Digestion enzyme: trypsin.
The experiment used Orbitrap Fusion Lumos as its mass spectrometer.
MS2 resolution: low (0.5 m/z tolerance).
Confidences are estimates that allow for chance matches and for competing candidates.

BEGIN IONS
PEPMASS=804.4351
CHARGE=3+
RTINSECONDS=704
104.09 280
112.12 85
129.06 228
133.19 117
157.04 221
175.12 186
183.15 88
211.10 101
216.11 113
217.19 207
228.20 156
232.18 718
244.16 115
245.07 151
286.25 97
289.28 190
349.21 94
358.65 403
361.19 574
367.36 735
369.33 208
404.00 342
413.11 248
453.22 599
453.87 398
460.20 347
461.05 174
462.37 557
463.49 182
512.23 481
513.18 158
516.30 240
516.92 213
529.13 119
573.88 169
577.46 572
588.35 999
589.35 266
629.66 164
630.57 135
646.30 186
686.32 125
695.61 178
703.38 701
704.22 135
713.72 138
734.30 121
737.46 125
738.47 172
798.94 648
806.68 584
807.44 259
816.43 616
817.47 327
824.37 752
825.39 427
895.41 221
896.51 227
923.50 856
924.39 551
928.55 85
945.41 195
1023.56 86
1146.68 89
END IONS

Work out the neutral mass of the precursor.
Using (m/z − 1.00728) × 3, the mass is 2410.283 Da.

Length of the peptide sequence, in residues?
21 residues.

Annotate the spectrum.
y5 588.35
b8 923.50
b7 824.37
b3 367.36
y2 232.18
y6 703.38
y7 816.43
y3 361.19
b10 2+ or b5 577.46
b8 2+ 462.37
b8 isotope 924.39
b7 isotope 825.39
y4 460.20
y7 isotope 817.47
imm M 104.09
y5 isotope 589.35
y9 2+ 516.30
a1 129.06
y1-H2O 157.04
b6 2+ 369.33
b5 2+ 289.28
y1 175.12
y12 2+ 695.61
y6 isotope 704.22
y6-NH3 or y12-H2O 2+ 686.32
b6 737.46
b13 2+ 734.30
b3-H2O 349.21

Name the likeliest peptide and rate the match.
{"RPIPLC(cam)SVVMINSQLDKVEGR": "99%"}

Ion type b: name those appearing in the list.
b3, b5, b6, b7, b8 and b13.

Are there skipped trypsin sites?
The enzyme failed to cut after K17, giving a count of 1.

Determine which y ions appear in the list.
y1, y2, y3, y4, y5, y6, y7, y9 and y12.

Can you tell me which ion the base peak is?
The ion observed at m/z 588.35 is y5. It represents the last 5 residues (KVEGR), charge 1+.